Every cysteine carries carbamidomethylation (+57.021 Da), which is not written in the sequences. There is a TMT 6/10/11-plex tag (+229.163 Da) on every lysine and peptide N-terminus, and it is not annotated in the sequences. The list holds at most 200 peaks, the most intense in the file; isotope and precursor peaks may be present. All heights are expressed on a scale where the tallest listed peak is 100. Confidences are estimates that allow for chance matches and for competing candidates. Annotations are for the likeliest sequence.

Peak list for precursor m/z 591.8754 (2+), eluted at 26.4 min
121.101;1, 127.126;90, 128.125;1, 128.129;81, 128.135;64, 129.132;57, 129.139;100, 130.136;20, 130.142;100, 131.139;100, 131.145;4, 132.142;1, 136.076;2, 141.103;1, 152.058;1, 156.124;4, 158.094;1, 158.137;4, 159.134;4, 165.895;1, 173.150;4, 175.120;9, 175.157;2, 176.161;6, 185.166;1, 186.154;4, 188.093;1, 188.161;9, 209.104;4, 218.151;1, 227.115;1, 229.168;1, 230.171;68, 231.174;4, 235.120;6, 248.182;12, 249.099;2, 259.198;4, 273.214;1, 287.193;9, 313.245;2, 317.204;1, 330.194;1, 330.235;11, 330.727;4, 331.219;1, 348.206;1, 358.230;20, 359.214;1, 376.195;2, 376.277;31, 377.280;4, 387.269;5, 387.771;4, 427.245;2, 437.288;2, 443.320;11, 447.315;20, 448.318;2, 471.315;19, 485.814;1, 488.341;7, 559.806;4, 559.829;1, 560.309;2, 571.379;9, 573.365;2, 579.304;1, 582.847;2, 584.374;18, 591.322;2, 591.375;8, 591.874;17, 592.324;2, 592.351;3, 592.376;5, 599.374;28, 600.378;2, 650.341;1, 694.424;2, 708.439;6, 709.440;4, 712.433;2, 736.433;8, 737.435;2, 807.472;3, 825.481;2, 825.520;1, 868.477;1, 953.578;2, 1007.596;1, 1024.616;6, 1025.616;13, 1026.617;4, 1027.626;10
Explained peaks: 376.277 y1, 447.315 y2, 584.374 y3, 712.433 y4, 825.520 y5, 287.193 b1, 358.230 b2, 471.315 b3, 599.374 b4, 736.433 b5, 807.472 b6, 694.424 y4-H2O, 348.206 y4-NH3++, 259.198 a1, 330.235 a2, 443.320 a3, 571.379 a4, 708.439 a5, 591.874 prec++, 209.104 internal-HA, 230.171 intact tag, 127.126 reporter, 128.125 reporter, 128.129 reporter, 128.135 reporter, 129.132 reporter, 129.139 reporter, 130.136 reporter, 130.142 reporter, 131.139 reporter, 131.145 reporter, 132.142 reporter isotope, 231.174 intact tag isotope, 377.280 y1 isotope, 448.318 y2 isotope, 592.376 prec++ isotope, 600.378 b4 isotope, 709.440 a5 isotope, 737.435 b5 isotope
What it could be:
- GALQHAK (prob. 0.90)
Modifications: only the fixed ones
Formula: C47[13C]8H93N13[15N]2O13
Theoretical neutral mass: 1181.7286 Da
Mass error: +6.4 ppm
Explained intensity: 84%
Backbone bonds with an ion: 6 of 6
From protein: Cystathionine gamma-lyase (Cth, Q8VCN5)
Taxon: Mus musculus
Precursor neutral mass: 1181.736 Da
Order not fixed by the main ion series: none

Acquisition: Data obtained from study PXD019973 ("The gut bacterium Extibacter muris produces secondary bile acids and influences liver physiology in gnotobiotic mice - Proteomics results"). Species: Mus musculus. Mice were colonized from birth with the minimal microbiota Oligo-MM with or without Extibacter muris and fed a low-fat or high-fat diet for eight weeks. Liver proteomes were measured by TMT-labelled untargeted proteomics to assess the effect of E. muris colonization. Conditions of this sample: material: liver. Peptides were produced with trypsin as the protease. Data were collected on Q Exactive HF.